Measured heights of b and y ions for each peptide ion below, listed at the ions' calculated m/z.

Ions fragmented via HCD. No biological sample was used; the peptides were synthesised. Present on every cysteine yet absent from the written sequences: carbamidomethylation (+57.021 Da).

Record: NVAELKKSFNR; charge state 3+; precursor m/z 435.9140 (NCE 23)
214.12	12	b2
326.18	1	y5++
390.23	1	y6++
446.77	5	y7++
511.29	6	y8++
523.26	3	y4
546.81	100	y9++
596.35	7	y10++
651.36	2	y5

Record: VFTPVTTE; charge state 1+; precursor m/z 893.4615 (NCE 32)
148.06	6	y1
247.14	28	b2
348.19	20	b3
350.16	31	y3
445.24	8	b4
449.22	5	y4
544.31	9	b5
546.28	100	y5
645.36	3	b6
647.32	18	y6

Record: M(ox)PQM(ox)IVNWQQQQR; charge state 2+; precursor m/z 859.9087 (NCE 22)
175.12	23	y1
245.10	14	b2
303.18	27	y2
373.15	23	b3
431.24	36	y3
520.19	23	b4
559.29	50	y4
633.27	32	b5
687.35	55	y5
732.34	45	b6
737.86	59	y11++
786.39	23	y12++
846.38	18	b7
873.43	50	y6
987.48	100	y7
1032.46	14	b8
1086.54	55	y8
1160.52	9	b9
1199.63	23	y9
1288.58	5	b10
1346.66	18	y10
1474.72	5	y11
1544.70	5	b12

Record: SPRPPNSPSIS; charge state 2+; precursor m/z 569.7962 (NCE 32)
185.09	28	b2
219.13	16	y2
341.19	26	b3
368.69	16	b7++
403.22	23	y4
417.22	10	b8++
460.73	30	b9++
517.27	24	b10++
526.28	9	y10++
649.34	29	b6
736.37	64	b7
798.40	24	y8
920.46	100	b9

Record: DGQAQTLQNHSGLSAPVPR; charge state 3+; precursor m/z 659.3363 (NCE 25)
173.06	9	b2
234.65	4	y4++
272.17	3	y2
301.11	43	b3
372.15	24	b4
468.29	19	y4
500.21	6	b5
510.78	4	y10++
539.33	7	y5
567.80	10	y11++
601.26	4	b6
626.36	16	y6
631.83	17	y12++
675.82	2	b13++
688.38	33	y13++
714.34	2	b7
738.90	73	y14++
796.47	7	y8
802.93	53	y15++
838.45	100	y16++
883.50	7	y9
902.48	3	y17++
1020.56	2	y10
1134.60	3	y11
1262.66	2	y12

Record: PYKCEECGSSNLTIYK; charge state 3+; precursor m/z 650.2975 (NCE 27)
147.11	85	y1
261.12	23	b2
310.18	100	y2
339.65	8	b5++
389.22	8	b3
404.17	23	b6++
423.26	31	y3
484.19	31	b7++
512.70	15	b8++
524.31	54	y4
556.21	15	b9++
571.78	23	y10++
636.30	15	y11++
637.39	15	y5
751.43	38	y6
763.82	15	b13++
807.33	15	b6
838.47	46	y7
844.88	54	y14++
925.50	31	y8
926.42	69	y15++
982.52	85	y9
1142.55	15	y10
1560.67	8	y13

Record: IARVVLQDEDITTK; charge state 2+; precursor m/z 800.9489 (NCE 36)
147.11	23	y1
185.13	2	b2
248.16	27	y2
341.23	6	b3
349.21	25	y3
390.76	2	b7++
440.30	3	b4
448.27	2	b8++
462.29	11	y4
539.37	13	b5
570.31	4	b10++
577.32	4	y5
652.45	14	b6
677.37	3	b12++
706.36	3	y6
780.51	13	b7
821.39	2	y7
895.54	30	b8
949.45	2	y8
1024.58	9	b9
1062.53	2	y9
1139.61	100	b10
1252.69	9	b11
1353.74	5	b12

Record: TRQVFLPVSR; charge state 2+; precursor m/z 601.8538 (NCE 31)
175.12	82	y1
258.16	47	b2
373.22	14	b6++
458.27	65	y4
485.28	17	b4
551.33	23	y9++
571.36	34	y5
632.35	19	b5
718.42	61	y6
745.44	90	b6
817.49	42	y7
941.56	32	b8
945.55	100	y8
1028.59	37	b9

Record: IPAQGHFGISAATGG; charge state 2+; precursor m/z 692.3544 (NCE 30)
133.06	23	y2
211.14	27	b2
234.11	100	y3
282.18	13	b3
305.15	19	y4
404.71	37	b8++
410.24	13	b4
461.25	37	b9++
463.21	13	y6
504.77	83	b10++
540.29	85	b11++
575.80	94	b12++
576.30	50	y7
604.32	40	b6
626.33	25	b13++
635.81	33	y14++
751.39	21	b7
808.41	50	b8
921.49	52	b9
974.47	23	y11
1008.53	13	b10
1079.56	31	b11
1150.60	75	b12
1270.62	13	y14

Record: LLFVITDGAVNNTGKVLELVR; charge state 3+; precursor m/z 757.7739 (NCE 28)
175.12	5	y1
227.18	43	b2
274.19	1	y2
315.20	1	y5++
374.24	41	b3
387.27	5	y3
473.31	22	b4
516.31	4	y4
564.84	1	y10++
586.40	4	b5
621.86	7	y11++
629.40	6	y5
671.40	9	y12++
687.44	1	b6
706.91	5	y13++
728.47	6	y6
735.43	37	y14++
792.94	31	y15++
821.96	1	b16++
843.46	100	y16++
856.56	1	y7
900.00	91	y17++
913.58	6	y8
949.54	36	y18++
1023.07	39	y19++
1079.62	2	y20++
1128.67	5	y10
1242.72	11	y11
1341.78	4	y12
1469.84	2	y14
1584.87	1	y15

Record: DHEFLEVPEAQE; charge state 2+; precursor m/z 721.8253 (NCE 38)
148.06	11	y1
253.09	64	b2
276.12	13	y2
347.16	7	y3
382.14	100	b3
529.20	55	b4
573.25	17	y5
642.29	33	b5
771.33	54	b6
870.40	23	b7